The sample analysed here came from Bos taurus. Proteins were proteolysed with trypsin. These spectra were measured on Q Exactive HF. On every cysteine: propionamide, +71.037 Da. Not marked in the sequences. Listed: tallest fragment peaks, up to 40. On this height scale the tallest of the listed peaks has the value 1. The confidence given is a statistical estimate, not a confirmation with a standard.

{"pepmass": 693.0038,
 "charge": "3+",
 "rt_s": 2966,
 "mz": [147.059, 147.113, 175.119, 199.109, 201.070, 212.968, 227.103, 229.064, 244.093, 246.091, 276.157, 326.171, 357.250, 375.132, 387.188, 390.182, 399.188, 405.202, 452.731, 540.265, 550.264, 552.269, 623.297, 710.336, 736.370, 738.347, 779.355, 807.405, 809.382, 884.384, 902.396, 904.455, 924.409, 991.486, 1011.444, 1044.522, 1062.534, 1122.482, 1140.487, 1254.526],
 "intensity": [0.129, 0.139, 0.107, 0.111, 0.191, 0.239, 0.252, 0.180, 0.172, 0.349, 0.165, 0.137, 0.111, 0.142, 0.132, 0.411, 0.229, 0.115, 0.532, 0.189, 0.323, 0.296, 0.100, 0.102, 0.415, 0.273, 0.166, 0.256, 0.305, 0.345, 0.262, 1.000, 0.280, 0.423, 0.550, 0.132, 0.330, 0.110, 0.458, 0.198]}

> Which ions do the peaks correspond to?
147.113	y1 +K
550.264	y4 +CQT
736.370	y6 +SV
807.405	y7 +A
904.455	y8 +P
452.731	y8^2+
991.486	y9 +S
1062.534	y10 +A
227.103	b2 +PE
326.171	b3 +V
540.265	b5 +VD
902.396	b8 +TCS
1044.522	y10-H2O
710.336	y13-NH3^2+
623.297	b6-H2O
884.384	b8-H2O
199.109	a2

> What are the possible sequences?
PEVVDTCSLASPASVCQTK
How sure: 0.99
Apparently also in the isolation window: MNESDAWFEEK (2+), giving b2 246.091, y2 276.157, b3 375.132, y4 552.269, y5 738.347, y6 809.382, y7 924.409, y8 1011.444, y9 1140.487, y10 1254.526